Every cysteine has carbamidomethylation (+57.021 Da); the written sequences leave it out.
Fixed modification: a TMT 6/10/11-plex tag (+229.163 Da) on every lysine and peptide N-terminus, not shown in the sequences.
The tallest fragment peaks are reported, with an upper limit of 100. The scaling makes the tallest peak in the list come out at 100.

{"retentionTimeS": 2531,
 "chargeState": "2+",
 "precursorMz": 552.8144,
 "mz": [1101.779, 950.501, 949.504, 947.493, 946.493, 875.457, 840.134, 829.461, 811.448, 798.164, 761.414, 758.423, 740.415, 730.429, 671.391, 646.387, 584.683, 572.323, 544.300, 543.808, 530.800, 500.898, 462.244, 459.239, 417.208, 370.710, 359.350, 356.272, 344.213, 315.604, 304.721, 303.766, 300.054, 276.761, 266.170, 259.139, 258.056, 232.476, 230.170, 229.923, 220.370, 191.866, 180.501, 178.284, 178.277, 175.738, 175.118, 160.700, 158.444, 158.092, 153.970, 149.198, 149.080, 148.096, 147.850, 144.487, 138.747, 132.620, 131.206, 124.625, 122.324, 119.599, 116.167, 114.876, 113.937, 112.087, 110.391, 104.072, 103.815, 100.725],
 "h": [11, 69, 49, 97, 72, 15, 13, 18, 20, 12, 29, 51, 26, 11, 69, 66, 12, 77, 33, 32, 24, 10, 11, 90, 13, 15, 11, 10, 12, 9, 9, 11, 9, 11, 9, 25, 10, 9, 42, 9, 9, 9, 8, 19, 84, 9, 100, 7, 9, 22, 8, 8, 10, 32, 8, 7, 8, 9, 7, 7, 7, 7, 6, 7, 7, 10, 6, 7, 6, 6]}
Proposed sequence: NDLVSATR
Conf.: 99%
Not ruled out: none
Mods: only the fixed ones; Molecular formula: C43[13C]4H82N13[15N]O16; Theoretical neutral mass: 1103.6138 Da; Mass error: +0.4 ppm; Bonds covered: 7 of 7; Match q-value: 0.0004; Precursor neutral mass: 1103.614 Da; Residues the ladder does not order: none
Identified fragments:
175.118: y1+
459.239: b2+
572.323: b3+
671.391: b4+
646.387: y6+
758.423: b5+
230.170: intact tag
544.300: precursor-NH3++
543.808: precursor-H2O++
761.414: y7+
740.415: b5-H2O+
259.139: y2-NH3+
158.092: y1-NH3+
811.448: b6-H2O+
829.461: b6+
417.208: y4-NH3+
344.213: b1+
730.429: a5+
112.087: Imm-R-NH3

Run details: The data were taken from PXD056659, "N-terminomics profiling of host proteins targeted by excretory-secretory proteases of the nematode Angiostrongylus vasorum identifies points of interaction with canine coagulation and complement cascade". Organisms in this study: Canis lupus familiaris and Angiostrongylus vasorum. Sample details: material: serum; health: healthy; tmt channels: Angiostrongylus vasorum ESP-treated and PBS control, 5 dogs each; extract: post-polymer N-terminal peptides (TAILS). Protease for the digest: trypsin. Spectra were recorded on Orbitrap Fusion Lumos using HCD fragmentation.